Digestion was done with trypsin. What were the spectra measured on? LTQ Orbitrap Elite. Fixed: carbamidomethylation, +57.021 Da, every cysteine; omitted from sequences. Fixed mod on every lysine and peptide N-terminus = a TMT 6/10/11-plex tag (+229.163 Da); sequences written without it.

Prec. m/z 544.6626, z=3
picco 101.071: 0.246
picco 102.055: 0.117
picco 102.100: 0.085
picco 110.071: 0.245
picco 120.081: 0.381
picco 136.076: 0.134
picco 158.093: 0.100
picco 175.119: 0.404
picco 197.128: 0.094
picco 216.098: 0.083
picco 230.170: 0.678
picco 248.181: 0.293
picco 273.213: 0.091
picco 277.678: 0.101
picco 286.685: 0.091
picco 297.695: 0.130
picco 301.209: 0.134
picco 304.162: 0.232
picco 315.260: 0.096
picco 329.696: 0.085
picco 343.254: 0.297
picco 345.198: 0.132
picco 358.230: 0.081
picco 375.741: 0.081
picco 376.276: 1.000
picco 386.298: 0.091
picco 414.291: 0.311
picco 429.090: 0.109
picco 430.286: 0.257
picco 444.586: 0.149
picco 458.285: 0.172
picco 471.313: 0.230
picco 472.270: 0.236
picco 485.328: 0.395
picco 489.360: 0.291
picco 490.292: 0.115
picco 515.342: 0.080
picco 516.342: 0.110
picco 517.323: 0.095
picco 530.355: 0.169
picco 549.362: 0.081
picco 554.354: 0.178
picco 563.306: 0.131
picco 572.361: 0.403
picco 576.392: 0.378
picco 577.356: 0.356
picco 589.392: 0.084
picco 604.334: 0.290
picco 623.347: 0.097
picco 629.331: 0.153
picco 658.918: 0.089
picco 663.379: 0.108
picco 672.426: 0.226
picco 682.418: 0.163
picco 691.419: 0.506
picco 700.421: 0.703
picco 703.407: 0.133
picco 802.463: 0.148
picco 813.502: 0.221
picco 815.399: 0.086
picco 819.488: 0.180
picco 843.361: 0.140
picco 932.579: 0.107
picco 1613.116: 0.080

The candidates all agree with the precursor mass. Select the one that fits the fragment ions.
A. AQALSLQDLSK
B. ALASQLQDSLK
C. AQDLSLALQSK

B
In terms of matched b and y ions, the counts are 8 for A, 10 for B and 2 for C.

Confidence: confident, 99%
Ions assigned: 101.071 imm Q, 230.170 tag ion, 273.213 a1, 301.209 b1, 376.276 y1, 386.298 a2, 414.291 b2, 485.328 b3, 489.360 y2, 554.354 b4-H2O, 572.361 b4, 576.392 y3, 672.426 a5, 691.419 y4, 700.421 b5, 813.502 b6